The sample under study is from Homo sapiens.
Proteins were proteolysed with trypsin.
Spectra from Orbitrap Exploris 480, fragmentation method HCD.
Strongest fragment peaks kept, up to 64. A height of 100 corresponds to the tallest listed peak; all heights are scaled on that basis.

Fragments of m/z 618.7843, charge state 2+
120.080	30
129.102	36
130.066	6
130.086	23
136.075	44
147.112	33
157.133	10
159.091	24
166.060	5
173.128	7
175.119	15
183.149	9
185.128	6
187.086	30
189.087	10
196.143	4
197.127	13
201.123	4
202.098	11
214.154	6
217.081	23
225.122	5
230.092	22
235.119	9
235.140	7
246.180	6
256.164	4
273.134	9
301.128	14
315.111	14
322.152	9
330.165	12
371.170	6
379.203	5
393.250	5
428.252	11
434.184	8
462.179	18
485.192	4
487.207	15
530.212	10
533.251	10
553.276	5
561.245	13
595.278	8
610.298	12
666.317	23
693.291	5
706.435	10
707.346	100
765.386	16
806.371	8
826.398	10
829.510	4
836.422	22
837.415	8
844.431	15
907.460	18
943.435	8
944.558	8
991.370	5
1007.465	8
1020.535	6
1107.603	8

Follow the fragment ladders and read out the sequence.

For precursor m/z 618.7843 and charge 2+: neutral mass 1235.554 Da.

y series, C-terminal end first, starting from the mass of water plus a proton (19.018):
y1 147.112: +128.094 = K
y2 246.180: +99.068 = V
y3 393.250: +147.070 = F
y4 553.276: +160.026 = C(+57.02)
y5 610.298: +57.022 = G
y6 707.346: +97.048 = P
y8 1007.465: +300.119 = a gap (could be H + Y, or N + W, in either order)
MH+ - last y ion: 229.10 = a gap (could be Q + T, in either order)

Series: b; read from: N-terminus; start: a proton (1.007):
b 230.092: +229.085 = a gap (could be D + N, in either order)
b 530.212: +300.120 = a gap (could be H + Y, or N + W, in either order)
b 991.370: +461.158 = a gap (residues unknown)
Remaining mass between the last b ion and MH+ - H2O: 227.18 = a gap (could be K + V, in either order)

Together the steps give (229.085 Da)(300.120 Da)PGC[+57.0215]FVK, with each open stretch written as its mass.

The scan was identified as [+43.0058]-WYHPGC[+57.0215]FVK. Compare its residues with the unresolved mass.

Gap 229.085 -> [+43.0058]-W (229.085)
Gap 300.120 -> YH (300.122)
The peptide's calculated mass is 1235.555 Da.

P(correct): 90%
Peak annotations:
120.08	imm(F)
129.10	y1-H2O
130.09	y1-NH3
136.08	imm(Y)
147.11	y1
159.09	imm(W)
202.10	a1
230.09	b1
246.18	y2
315.11	internal PGC[+57.0215]
393.25	y3
462.18	internal PGC[+57.0215]F
530.21	b3
553.28	y4
561.25	internal PGC[+57.0215]FV
610.30	y5
707.35	y6
991.37	b7
1007.47	y8